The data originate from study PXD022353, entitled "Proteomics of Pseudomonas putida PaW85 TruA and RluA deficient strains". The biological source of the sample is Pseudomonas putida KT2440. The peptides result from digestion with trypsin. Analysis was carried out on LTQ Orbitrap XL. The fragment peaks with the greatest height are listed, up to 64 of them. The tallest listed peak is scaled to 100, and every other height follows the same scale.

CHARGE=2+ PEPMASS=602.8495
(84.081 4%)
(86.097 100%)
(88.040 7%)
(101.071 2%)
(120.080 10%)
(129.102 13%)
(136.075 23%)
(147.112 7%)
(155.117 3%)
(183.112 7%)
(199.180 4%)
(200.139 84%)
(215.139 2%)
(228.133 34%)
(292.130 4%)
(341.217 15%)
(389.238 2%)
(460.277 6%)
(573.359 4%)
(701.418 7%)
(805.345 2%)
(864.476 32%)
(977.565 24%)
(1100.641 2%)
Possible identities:
1. NLLYQLALEK	weak, 50%
2. NLLYQIALEK	weak, 50%
Precursor neutral mass: 1203.684 Da
Peak assignments for the leading candidate: 86.097: immonium L/I, 200.139: a2+, 228.133: b2+, 864.476: y7+, 977.565: y8+, 136.075: immonium Y, 341.217: b3+, 129.102: y1-H2O+, 147.112: y1+, 701.418: y6+, 460.277: y4+, 573.359: y5+, 84.081: immonium K-NH3, 292.130: internal-YQ, 389.238: y3+, 101.071: immonium Q